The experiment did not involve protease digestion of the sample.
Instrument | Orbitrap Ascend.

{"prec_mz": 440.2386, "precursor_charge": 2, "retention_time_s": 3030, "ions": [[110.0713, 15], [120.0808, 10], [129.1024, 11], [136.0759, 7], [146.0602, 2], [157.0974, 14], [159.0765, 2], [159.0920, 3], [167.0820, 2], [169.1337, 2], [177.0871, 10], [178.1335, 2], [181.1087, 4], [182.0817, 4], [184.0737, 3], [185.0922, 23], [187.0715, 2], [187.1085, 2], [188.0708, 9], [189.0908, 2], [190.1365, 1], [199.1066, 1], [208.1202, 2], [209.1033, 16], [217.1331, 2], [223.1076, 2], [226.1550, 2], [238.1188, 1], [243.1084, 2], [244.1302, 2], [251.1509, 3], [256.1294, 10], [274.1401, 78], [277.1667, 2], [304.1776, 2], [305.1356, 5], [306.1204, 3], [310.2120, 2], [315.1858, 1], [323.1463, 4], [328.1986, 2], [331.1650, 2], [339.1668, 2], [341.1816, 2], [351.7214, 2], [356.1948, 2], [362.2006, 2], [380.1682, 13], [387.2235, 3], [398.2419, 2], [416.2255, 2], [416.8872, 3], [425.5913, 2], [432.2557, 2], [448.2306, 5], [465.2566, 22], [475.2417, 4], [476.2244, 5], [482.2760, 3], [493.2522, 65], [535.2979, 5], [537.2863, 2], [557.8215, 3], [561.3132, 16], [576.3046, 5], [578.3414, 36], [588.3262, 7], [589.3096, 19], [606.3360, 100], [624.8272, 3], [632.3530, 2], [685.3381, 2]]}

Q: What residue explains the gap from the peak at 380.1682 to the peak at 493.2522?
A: The residue mass of leucine or isoleucine (L/I) is 113.0841, which matches the gap of 113.0840.

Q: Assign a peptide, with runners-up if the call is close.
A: HANGLLPSA
Probability: 99%

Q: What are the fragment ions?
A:
177.0871,y2 +SA
274.1401,y3 +P
387.2235,y4 +L
209.1033,b2 +HA
323.1463,b3 +N
380.1682,b4 +G
493.2522,b5 +L
606.3360,b6 +L
159.0765,y2-H2O
256.1294,y3-H2O
305.1356,b3-H2O
306.1204,b3-NH3
475.2417,b5-H2O
476.2244,b5-NH3
588.3262,b6-H2O
589.3096,b6-NH3
181.1087,a2
465.2566,a5
578.3414,a6
157.0974,int PS-CO
167.0820,int PS-H2O
185.0922,int PS
243.1084,int ANG
356.1948,int ANGL
398.2419,int NGLL
110.0713,H immonium

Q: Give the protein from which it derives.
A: WD repeat-containing protein 26 (WDR26, Q9H7D7), residues 55 to 63.

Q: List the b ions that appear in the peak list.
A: b2, b3, b4, b5 and b6.

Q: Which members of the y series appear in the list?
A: y2, y3 and y4.

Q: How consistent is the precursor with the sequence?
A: With a calculated m/z of 440.2378, the error comes to +1.9 ppm.